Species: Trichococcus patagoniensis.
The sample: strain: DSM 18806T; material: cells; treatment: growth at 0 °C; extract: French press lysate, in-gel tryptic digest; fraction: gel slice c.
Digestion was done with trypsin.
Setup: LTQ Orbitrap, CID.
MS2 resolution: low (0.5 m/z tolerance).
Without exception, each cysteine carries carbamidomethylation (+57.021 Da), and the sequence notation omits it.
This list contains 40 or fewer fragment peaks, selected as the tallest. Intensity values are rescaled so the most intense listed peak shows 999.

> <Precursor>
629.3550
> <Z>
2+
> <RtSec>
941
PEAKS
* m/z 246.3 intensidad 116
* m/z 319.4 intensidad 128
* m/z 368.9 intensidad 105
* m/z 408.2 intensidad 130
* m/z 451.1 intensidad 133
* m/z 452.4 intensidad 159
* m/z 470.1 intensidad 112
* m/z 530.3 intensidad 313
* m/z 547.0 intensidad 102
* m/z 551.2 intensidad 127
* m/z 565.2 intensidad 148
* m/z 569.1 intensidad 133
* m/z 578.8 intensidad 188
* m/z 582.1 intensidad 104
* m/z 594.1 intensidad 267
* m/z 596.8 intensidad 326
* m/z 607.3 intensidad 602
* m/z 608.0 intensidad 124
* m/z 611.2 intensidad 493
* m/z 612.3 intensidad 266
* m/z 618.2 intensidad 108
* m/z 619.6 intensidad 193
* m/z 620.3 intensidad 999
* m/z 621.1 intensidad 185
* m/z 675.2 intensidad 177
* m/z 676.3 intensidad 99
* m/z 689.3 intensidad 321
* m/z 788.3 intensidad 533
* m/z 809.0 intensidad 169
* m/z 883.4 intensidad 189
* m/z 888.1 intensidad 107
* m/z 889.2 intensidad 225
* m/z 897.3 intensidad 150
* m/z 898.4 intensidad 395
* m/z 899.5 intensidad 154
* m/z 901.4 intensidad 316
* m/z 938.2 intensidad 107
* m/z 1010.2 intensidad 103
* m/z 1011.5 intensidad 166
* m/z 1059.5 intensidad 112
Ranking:
#1 TPGTIVASRPMK 99%
Calculated monoisotopic mass: 1256.6911 Da; Mass error: +3.5 ppm; Explained intensity: 40%; Bonds covered: 7 of 11; Protein: Cell shape-determining protein MreB (mreB, A0A2T5IR81); Protein positions: 60-71
Peak annotations: [(618.2, "y5"), (689.3, "y6"), (788.3, "y7"), (901.4, "y8"), (451.1, "y8^2"), (1059.5, "y10"), (530.3, "y10^2"), (578.8, "y11^2"), (470.1, "b5"), (569.1, "b6"), (883.4, "b9"), (551.2, "b6-H2O"), (620.3, "prec-H2O^2")]